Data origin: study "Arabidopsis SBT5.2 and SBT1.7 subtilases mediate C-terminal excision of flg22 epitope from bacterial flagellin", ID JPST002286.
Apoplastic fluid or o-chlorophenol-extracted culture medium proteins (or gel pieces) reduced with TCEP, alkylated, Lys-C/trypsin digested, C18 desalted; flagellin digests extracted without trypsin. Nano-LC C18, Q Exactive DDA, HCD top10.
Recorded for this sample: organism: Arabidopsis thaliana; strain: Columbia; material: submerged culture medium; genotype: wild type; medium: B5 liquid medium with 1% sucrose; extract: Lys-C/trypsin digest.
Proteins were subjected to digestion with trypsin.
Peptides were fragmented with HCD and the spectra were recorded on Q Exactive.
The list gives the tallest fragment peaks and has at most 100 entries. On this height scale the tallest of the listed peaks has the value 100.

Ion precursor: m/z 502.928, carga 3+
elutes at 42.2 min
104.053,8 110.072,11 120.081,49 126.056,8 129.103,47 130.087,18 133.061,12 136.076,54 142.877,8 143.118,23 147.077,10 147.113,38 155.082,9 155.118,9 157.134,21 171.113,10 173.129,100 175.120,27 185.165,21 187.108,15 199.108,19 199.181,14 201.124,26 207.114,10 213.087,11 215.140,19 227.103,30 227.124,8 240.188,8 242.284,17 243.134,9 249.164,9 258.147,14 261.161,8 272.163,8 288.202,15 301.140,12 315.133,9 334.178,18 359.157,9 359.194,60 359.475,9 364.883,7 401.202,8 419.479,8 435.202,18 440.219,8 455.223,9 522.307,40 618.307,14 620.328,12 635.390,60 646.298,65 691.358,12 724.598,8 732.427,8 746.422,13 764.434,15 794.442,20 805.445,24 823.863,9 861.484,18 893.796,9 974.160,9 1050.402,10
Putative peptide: YRDPNPEISLFR, probability 99%
Theoretical neutral mass: 1505.7627 Da
Explained intensity: 30%
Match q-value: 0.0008
Observed mass: 1505.762 Da
Labelled peaks: 120.081 is immonium F, 136.076 is immonium Y, 175.120 is y1, 435.202 is b3, 522.307 is y4, 618.307 is a5, 635.390 is y5, 646.298 is b5, 746.422 is y6-H2O, 764.434 is y6, 861.484 is y7